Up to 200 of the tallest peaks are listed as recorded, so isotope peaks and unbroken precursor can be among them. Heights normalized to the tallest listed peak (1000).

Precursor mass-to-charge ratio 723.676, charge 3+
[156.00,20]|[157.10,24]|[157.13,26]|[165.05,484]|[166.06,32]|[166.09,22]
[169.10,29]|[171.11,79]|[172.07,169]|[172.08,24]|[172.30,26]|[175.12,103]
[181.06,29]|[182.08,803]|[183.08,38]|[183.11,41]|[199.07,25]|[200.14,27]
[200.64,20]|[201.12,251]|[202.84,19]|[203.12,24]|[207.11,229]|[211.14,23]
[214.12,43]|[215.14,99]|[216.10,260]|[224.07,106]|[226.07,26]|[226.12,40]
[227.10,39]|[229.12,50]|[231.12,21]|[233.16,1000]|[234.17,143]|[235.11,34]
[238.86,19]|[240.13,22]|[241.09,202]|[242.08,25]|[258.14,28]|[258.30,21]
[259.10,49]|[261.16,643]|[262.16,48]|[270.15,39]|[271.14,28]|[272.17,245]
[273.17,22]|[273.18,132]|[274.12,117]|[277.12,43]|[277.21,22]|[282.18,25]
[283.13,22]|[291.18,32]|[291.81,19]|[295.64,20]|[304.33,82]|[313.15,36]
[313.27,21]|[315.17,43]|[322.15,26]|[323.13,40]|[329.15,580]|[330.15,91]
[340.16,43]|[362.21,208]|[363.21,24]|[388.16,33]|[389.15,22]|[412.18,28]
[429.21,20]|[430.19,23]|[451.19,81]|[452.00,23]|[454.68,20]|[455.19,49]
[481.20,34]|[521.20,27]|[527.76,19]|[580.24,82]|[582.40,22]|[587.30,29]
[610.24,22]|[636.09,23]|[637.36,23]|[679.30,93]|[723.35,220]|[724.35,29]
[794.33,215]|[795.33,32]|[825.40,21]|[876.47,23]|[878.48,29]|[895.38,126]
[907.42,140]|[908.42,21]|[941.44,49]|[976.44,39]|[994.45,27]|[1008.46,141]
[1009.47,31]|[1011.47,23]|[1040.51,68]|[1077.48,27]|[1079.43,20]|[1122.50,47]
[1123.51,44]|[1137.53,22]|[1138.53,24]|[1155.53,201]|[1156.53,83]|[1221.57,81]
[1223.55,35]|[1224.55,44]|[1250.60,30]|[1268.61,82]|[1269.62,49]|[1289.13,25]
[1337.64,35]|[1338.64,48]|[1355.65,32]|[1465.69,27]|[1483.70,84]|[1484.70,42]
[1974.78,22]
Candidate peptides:
* FLTPSEHEVDISQVNGSFY [very strong]
PTMs: none; Formula: C98H141N23O33; Matched intensity: 61%; Bonds covered: 11 of 18; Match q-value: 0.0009; Measured neutral mass: 2168.006 Da; Residues whose order the peaks leave open: P4-E8, V14-S17
Annotated peaks: 172.07 = int NG | 182.08 = y1 | 183.08 = y1 M+1 | 183.11 = int IS-H2O | 201.12 = int IS | 207.11 = int SF-CO | 214.12 = int VN | 215.14 = int LT | 216.10 = int SQ | 229.12 = int EV | 233.16 = a2 | 234.17 = a2 M+1 | 235.11 = int SF | 241.09 = int NGS-H2O | 259.10 = int NGS | 261.16 = b2 | 262.16 = b2 M+1 | 271.14 = int VNG | 315.17 = int SQV | 329.15 = y2 | 330.15 = y2 M+1 | 362.21 = b3 | 363.21 = b3 M+1 | 429.21 = int SQVN | 451.19 = int PSEH | 455.19 = y4-H2O | 481.20 = int HEVD | 580.24 = int PSEHE | 679.30 = int PSEHEV | 941.44 = b8 | 1011.47 = y18^2 | 1040.51 = b9 | 1137.53 = b10-H2O | 1138.53 = b10-H2O M+1 | 1155.53 = b10 | 1156.53 = b10 M+1 | 1250.60 = b11-H2O | 1268.61 = b11 | 1269.62 = b11 M+1 | 1337.64 = b12-H2O | 1338.64 = b12-H2O M+1 | 1355.65 = b12 | 1465.69 = b13-H2O | 1483.70 = b13 | 1484.70 = b13 M+1

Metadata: Cleaved with trypsin. Mass spectrometer: Q Exactive.